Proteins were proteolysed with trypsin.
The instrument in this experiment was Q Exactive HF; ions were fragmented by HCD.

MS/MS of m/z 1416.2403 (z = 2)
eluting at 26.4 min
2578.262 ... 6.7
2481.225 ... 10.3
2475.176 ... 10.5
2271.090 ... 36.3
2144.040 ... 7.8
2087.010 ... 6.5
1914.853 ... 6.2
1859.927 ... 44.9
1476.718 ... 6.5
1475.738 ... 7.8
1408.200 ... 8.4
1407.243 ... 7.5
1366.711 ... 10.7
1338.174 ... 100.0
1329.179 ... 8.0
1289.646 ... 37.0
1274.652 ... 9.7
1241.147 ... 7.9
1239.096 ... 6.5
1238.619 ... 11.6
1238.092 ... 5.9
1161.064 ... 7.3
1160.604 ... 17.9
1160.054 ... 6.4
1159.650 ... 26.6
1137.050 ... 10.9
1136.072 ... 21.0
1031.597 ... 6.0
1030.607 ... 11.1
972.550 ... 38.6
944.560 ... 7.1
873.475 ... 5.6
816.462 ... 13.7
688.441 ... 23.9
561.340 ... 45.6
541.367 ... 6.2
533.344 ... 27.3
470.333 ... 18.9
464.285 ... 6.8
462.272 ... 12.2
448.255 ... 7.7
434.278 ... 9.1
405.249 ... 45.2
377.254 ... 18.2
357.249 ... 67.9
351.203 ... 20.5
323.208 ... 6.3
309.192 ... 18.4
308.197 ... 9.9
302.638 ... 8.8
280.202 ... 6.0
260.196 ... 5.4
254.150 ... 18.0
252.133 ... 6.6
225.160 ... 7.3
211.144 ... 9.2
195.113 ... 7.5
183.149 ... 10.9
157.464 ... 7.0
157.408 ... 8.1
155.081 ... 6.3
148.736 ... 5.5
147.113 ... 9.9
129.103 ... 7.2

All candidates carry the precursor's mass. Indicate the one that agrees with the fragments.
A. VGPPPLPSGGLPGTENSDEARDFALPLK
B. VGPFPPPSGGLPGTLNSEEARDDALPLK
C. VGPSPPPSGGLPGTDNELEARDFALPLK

A = VGPPPLPSGGLPGTENSDEARDFALPLK. Tally of matched b and y ions: 27 for A, 12 for B and 15 for C.

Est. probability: 0.99
Fragment ions:
- 147.11: y1
- 260.20: y2
- 357.25: y3
- 470.33: y4
- 541.37: y5
- 688.44: y6
- 1030.61: y9
- 1159.65: y10
- 1274.65: y11
- 1475.74: y13
- 1859.93: y17
- 2087.01: y20
- 2271.09: y22
- 1136.07: y22^2
- 2481.23: y24
- 1241.15: y24^2
- 1289.65: y25^2
- 1338.17: y26^2
- 1366.71: y27^2
- 254.15: b3
- 351.20: b4
- 448.26: b5
- 561.34: b6
- 972.55: b11
- 2144.04: b22
- 2475.18: b25
- 1238.09: b25^2
- 1329.18: y26-H2O^2
- 1137.05: b23-H2O^2
- 129.10: a2
- 323.21: a4
- 533.34: a6
- 944.56: a11
- 1407.24: p-H2O^2
- 155.08: int(GP)
- 183.15: int(PL-CO)
- 195.11: int(PP)
- 211.14: int(PL)
- 252.13: int(GPP)
- 308.20: int(PPL)
- 405.25: int(PPPL)